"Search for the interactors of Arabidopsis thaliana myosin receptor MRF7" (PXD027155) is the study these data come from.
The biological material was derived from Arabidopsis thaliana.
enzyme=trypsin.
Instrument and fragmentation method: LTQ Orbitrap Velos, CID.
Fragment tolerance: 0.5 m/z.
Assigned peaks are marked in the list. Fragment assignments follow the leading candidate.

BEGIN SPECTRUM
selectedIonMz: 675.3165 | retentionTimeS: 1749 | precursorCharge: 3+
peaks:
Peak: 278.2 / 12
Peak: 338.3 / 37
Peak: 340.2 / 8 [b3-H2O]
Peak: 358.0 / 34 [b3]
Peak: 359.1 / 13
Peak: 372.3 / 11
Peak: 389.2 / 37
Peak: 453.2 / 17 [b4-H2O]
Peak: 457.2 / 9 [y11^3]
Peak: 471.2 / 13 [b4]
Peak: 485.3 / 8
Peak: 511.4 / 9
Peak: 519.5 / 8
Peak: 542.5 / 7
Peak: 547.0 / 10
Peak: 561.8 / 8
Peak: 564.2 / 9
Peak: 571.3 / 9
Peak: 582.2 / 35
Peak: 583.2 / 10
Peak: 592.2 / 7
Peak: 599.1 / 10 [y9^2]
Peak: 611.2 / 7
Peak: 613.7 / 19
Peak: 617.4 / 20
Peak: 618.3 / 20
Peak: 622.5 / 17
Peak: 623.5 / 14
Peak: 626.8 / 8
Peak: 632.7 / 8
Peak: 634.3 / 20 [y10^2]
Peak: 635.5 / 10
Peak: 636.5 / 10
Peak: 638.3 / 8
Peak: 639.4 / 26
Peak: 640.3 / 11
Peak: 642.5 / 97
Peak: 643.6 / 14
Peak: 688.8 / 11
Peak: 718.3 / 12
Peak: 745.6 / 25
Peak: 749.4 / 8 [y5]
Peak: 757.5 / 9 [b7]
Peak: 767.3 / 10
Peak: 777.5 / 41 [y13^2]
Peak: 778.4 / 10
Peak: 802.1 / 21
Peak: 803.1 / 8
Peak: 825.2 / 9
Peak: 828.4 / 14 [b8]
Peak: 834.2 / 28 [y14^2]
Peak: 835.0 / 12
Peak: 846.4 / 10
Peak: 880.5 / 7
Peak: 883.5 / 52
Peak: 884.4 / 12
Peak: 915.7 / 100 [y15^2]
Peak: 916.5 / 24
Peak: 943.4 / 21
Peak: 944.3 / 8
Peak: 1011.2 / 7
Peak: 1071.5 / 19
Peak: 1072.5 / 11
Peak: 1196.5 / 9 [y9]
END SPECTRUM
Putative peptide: GHYLNATAGTC[Carbamidomethyl]EE[Carbamidomethyl]M[Oxidation]IKR
Probability: 30%
Other possibilities: another sequence or form, probability 70%
Neutral mass: 2022.928 Da